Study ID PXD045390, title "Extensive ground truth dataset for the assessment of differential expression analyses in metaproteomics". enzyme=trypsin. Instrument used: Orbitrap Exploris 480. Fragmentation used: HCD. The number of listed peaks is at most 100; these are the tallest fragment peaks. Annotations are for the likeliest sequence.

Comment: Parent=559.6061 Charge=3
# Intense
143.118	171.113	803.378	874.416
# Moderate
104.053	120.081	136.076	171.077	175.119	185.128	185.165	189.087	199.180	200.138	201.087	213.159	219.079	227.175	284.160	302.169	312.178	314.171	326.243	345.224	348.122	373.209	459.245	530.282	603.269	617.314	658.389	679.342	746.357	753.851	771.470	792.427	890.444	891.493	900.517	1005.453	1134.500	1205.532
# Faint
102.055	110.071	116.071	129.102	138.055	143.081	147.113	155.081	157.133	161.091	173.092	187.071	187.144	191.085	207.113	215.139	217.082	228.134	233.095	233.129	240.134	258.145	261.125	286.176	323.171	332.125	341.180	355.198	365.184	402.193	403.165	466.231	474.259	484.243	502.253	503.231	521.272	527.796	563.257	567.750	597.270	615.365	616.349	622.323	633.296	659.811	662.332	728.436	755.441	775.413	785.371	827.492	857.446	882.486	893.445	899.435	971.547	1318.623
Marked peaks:
175.119  y1
312.178  y2
459.245  y3
530.282  y4
617.314  y5
746.357  y6
803.378  y7
402.193  y7²⁺
874.416  y8
1005.453  y9
503.231  y9²⁺
1134.500  y10
567.750  y10²⁺
1205.532  y11
603.269  y11²⁺
1318.623  y12
659.811  y12²⁺
753.851  y14²⁺
171.113  b2
258.145  b3
240.134  b3-H2O
341.180  b4-H2O
143.118  a2
157.133  int(LA-CO)
161.091  int(ST-CO)
171.077  int(ST-H2O)
173.092  int(AE-CO)
185.128  int(LA)
187.071  int(GE)
187.144  int(TL-CO)
189.087  int(ST)
201.087  int(AE)
215.139  int(TL)
217.082  int(ES)
284.160  int(STL-H2O)
286.176  int(TLA)
302.169  int(STL)
314.171  int(LAE)
332.125  int(AEM)
373.209  int(STLA)
403.165  int(AEMA)
102.055  Imm-E
104.053  Imm-M
110.071  Imm-H
120.081  Imm-F
Sequence: AVSTLAEMAGESAFHR (almost certain, 99%)
Chemical formula: C71H113N21O24S
Precursor mass error: -1.4 ppm
Share of listed intensity explained: 61%
Bond coverage: 14 of 15
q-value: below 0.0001
Measured neutral mass: 1675.796 Da
Order taken from the database: A1-V2
Apparently also in the isolation window: LLVLGTGVM(+15.99)AK, 2+, precursor 559.34. Ions: y1 147.113, b2 227.175, b3 326.243, y3 365.184, y5 521.272, y6 622.323, y7 679.342, y8 792.427, y9 891.493, b9 900.517